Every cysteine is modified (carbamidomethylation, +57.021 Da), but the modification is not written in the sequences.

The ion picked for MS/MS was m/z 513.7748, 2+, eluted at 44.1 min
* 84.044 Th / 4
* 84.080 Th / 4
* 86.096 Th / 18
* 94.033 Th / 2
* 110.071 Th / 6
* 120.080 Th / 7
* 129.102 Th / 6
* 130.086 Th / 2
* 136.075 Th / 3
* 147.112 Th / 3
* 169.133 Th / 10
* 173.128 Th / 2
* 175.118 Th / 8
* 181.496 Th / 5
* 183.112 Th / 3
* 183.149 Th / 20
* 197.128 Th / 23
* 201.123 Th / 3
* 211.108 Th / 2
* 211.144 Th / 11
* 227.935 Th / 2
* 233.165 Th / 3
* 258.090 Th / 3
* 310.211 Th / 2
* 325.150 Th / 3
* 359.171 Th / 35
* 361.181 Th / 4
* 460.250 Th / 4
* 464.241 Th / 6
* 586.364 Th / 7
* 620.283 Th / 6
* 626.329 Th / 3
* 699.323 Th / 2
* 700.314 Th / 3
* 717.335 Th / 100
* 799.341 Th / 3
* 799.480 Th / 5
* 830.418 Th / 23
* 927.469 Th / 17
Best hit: VPLPCVGER (near certain)
Modified residues: only the fixed ones; Elemental formula: C44H75N13O13S; Precursor mass error: +2.2 ppm; Share of listed intensity explained: 80%; Bond coverage: 7 of 8; Organism: Toxoplasma gondii; Precursor neutral mass: 1025.535 Da
Interpreted peaks: imm E-H2O 84.044, imm L/I 86.096, a2 169.133, y1 175.118, internal-PL-CO 183.149, b2 197.128, internal-PL 211.144, internal-PC 258.090, b3 310.211, y6++ 359.171, y3 361.181, y4 460.250, y8++ 464.241, y5 620.283, y6-H2O 699.323, y6-NH3 700.314, y6 717.335, y7 830.418, y8 927.469

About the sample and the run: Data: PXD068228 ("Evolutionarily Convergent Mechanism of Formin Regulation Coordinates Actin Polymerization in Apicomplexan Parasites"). Sampled organism(s): Toxoplasma gondii ME49. Recorded for this sample: strain: ME49; extract: in-gel tryptic digest. Proteolysis: trypsin. Instrument | Orbitrap Eclipse.